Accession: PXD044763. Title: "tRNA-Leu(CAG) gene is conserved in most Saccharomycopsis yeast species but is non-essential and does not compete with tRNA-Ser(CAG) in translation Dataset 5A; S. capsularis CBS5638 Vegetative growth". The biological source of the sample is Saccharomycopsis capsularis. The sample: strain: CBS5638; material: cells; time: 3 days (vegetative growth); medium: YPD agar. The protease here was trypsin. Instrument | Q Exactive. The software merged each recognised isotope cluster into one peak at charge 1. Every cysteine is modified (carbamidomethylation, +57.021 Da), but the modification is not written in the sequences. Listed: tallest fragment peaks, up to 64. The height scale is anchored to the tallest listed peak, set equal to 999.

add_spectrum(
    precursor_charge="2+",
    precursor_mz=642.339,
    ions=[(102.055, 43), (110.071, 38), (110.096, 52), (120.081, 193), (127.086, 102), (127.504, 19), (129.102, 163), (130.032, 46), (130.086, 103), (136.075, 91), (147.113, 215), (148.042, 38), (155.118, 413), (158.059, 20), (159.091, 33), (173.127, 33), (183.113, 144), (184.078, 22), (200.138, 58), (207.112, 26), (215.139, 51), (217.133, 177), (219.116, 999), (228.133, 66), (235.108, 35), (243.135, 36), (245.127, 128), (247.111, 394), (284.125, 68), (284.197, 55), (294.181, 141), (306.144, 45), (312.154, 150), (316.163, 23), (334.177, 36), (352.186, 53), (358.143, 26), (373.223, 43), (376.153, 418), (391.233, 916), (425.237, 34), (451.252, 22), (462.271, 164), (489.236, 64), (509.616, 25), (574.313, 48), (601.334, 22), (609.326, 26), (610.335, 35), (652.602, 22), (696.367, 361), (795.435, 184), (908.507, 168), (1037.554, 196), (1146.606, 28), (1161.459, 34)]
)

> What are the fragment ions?
y1 +K	147.113
y2 +F	294.181
y3 +P	391.233
y4 +A	462.271
y6 +SF	696.367
y7 +V	795.435
b2 +M(ox)V	247.111
b3 +E	376.153
b4 +L	489.236
y1-H2O	129.102
y1-NH3	130.086
y3-H2O	373.223
b2-CH4SO	183.113
b3-CH4SO	312.154
b3-H2O	358.143
b4-CH4SO	425.237
a2	219.116
precursor-CH4SO^2+	610.335
int. SF-CO	207.112
int. EL-CO	215.139
int. PF-CO	217.133
int. SF	235.108
int. EL	243.135
int. PF	245.127
int. SFA	306.144
int. FAP	316.163
int. VSF	334.177
imm. E	102.055
imm. F	120.081

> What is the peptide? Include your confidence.
M(ox)VELVSFAPFK
Conf.: very high, 99%

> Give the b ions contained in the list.
b2, b3 and b4.